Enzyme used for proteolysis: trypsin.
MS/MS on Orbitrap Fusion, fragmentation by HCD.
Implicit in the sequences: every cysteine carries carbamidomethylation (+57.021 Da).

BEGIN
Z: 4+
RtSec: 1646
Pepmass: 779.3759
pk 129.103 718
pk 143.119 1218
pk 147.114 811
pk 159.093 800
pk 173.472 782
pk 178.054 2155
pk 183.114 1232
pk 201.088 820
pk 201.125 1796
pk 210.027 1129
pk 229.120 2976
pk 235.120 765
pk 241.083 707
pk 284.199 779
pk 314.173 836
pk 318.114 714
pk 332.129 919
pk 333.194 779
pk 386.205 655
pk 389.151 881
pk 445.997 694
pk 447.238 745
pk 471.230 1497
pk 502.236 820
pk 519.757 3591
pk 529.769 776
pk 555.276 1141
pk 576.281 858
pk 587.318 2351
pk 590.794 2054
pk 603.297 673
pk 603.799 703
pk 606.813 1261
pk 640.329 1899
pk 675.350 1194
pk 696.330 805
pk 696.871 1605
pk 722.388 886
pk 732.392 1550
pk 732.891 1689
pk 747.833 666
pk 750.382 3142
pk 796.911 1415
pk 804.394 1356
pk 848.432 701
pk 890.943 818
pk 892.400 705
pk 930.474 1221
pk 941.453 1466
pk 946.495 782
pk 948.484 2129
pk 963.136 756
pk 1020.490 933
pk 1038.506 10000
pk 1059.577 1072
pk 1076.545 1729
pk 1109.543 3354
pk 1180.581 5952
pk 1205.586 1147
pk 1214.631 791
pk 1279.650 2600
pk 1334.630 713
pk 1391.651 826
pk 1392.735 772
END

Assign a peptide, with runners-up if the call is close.
LDTTRYPTQEEGMEALVAAPHEVENWK
Certainty: 0.99

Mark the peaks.
y1-H2O (129.103) | y1 (147.114) | imm. W (159.093) | int EA (201.088) | a2 (201.125) | b2 (229.120) | int PH (235.120) | int ALV (284.199) | int EAL (314.173) | int EGM (318.114) | int MEA (332.129) | y2 (333.194) | int GMEA (389.151) | y3 (447.238) | y7 2+ (471.230) | y8 2+ (519.757) | b9-H2O 2+ (529.769) | y9 2+ (555.276) | y4 (576.281) | b5 (587.318) | y10 2+ (590.794) | b10 2+ (603.297) | b10 2+ 13C (603.799) | y11 2+ (640.329) | y5 (675.350) | b12 2+ (696.330) | y12 2+ (696.871) | a6 (722.388) | y13 2+ (732.392) | y13 2+ 13C (732.891) | b6 (750.382) | y14 2+ (796.911) | y6 (804.394) | y16 2+ (890.943) | b8-H2O (930.474) | y7 (941.453) | b8 (948.484) | y8-H2O (1020.490) | y8 (1038.506) | b9 (1076.545) | y9 (1109.543) | y10 (1180.581) | b10 (1205.586) | y11 (1279.650) | b11 (1334.630) | b12 (1391.651) | y12 (1392.735)

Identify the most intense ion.
m/z 1038.506 represents y8, namely the last 8 residues (PHEVENWK), charge 1+.